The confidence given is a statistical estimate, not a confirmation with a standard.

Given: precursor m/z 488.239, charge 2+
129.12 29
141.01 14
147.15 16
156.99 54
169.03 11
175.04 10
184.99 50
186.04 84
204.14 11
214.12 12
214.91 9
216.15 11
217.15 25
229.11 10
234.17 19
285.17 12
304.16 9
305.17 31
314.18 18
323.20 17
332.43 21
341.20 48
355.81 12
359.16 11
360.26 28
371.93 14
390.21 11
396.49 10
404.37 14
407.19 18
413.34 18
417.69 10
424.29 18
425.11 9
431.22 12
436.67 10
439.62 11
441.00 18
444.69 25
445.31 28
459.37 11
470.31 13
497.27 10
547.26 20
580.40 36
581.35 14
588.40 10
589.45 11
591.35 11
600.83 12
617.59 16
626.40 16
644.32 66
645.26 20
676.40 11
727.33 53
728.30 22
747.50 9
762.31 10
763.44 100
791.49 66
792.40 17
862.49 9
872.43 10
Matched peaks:
* 186.04 = y2-H2O+
* 791.49 = y7+
* 644.32 = y6+
* 156.99 = a2+
* 184.99 = b2+
* 341.20 = y3+
* 129.12 = y1-H2O+
* 645.26 = y6+ iso1
* 314.18 = b3-H2O+
* 792.40 = y7+ iso1
* 147.15 = y1+
* 204.14 = y2+
* 304.16 = a3+
First choice: SPFGVM[Oxidation]HGK
Reliability: firm
PTMs: oxidation on M6 | Theoretical neutral mass: 974.4644 Da | Matched intensity: 36% | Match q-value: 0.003 | Precursor neutral mass: 974.463 Da | Order not fixed by the main ion series: S1-P2, G4-M6

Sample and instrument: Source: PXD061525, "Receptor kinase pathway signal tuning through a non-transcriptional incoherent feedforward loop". The sample was taken from Arabidopsis thaliana. Recorded for this sample: treatment: CLE45 peptide; material: roots; dose: 20 nM; time: 3 h treatment; extract: anti-GFP immunoprecipitate, gel lane 15-250 kDa. Protein cleavage by trypsin. The data come from Orbitrap Fusion. Fragment m/z values are accurate only to about 0.5.